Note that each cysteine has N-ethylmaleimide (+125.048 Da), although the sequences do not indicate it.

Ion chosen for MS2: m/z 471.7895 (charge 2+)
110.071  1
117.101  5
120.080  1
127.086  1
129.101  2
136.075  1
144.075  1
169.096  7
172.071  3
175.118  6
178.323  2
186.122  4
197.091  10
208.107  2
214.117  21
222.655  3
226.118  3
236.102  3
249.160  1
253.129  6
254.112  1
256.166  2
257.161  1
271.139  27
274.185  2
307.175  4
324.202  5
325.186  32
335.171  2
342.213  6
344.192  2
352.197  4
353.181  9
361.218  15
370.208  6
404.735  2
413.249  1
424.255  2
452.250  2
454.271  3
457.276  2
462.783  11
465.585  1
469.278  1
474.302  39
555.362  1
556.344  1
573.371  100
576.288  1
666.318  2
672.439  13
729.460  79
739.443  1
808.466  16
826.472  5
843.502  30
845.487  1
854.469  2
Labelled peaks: 175.118 -> y1 +R, 274.185 -> y2 +V, 361.218 -> y3 +S, 474.302 -> y4 +L, 573.371 -> y5 +V, 672.439 -> y6 +V, 729.460 -> y7 +G, 843.502 -> y8 +N, 214.117 -> b2 +VN, 271.139 -> b3 +G, 370.208 -> b4 +V, 469.278 -> b5 +V, 257.161 -> y2-NH3, 344.192 -> y3-NH3, 457.276 -> y4-NH3, 555.362 -> y5-H2O, 556.344 -> y5-NH3, 826.472 -> y8-NH3, 413.249 -> y8-H2O++, 197.091 -> b2-NH3, 253.129 -> b3-H2O, 254.112 -> b3-NH3, 352.197 -> b4-H2O, 353.181 -> b4-NH3, 452.250 -> b5-NH3, 186.122 -> a2, 342.213 -> a4, 462.783 -> parent-H2O++, 144.075 -> int(NG-CO), 172.071 -> int(NG), 256.166 -> int(GVV)
Leading candidate: VNGVVLSVR - 99%
Modifications: none
Formula: C41H75N13O12
Backbone bonds with an ion: 8 of 8
Observed mass: 941.564 Da

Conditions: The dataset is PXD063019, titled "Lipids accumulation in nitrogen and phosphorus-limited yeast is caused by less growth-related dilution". The study covers Yarrowia lipolytica and Rhodotorula toruloides. Sample conditions: strain: IFO0880; material: cells; method: label-free data-dependent acquisition, Orbitrap Fusion Lumos. Protease used: trypsin. Tandem mass spectra were obtained by HCD.